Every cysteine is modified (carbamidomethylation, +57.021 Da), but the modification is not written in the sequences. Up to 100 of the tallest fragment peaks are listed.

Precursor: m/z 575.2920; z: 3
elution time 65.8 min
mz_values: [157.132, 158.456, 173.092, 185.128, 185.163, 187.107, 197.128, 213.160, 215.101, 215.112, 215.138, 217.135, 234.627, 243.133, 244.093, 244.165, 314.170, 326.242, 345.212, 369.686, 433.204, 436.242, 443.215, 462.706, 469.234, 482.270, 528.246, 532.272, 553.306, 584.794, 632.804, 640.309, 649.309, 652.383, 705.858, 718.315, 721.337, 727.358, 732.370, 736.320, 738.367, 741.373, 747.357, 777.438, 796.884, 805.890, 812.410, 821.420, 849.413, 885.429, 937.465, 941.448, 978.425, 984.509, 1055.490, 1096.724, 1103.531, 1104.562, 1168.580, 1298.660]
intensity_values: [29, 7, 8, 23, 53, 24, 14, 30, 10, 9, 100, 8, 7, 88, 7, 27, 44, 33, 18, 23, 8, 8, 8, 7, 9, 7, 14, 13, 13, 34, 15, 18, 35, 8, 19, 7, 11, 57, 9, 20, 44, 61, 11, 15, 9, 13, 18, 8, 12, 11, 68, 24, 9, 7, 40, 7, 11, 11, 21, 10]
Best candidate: LEALELNECVAHTPK
Estimated probability: 0.99
Could also be: none found
Modified residues: only the fixed ones
Chemical formula: C74H122N20O25S
Precursor error: -4.0 ppm
Explained intensity: 53%
Backbone bonds with an ion: 13 of 14
Protein's organism: Cricetulus griseus
Observed mass: 1722.854 Da
Interpreted peaks: 215.138 is a2; 243.133 is b2; 741.373 is y13 2+; 314.170 is b3; 1055.490 is y9; 649.309 is y11 2+; 584.794 is y10 2+; 157.132 is int AL-CO; 244.165 is y2; 941.448 is y8; 185.128 is int AL; 1168.580 is y10; 705.858 is y12 2+; 812.410 is y7; 640.309 is y11-H2O 2+; 345.212 is y3; 528.246 is y9 2+; 805.890 is y14 2+; 553.306 is y5; 796.884 is y14-H2O 2+; 732.370 is y13-H2O 2+; 652.383 is y6; 443.215 is int EALE; 244.093 is int NE; 482.270 is y4

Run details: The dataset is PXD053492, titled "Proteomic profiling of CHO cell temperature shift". The sample analysed here came from Cricetulus griseus. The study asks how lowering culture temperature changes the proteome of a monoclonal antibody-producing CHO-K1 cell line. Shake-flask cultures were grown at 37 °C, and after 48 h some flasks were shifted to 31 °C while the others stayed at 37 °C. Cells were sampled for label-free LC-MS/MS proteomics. Recorded for this sample: strain: CHO-K1 (monoclonal antibody producing); material: cells; medium: SFM-II; treatment: temperature shift to 31 °C. Protein digestion was performed with trypsin. Acquired on Orbitrap Eclipse with HCD.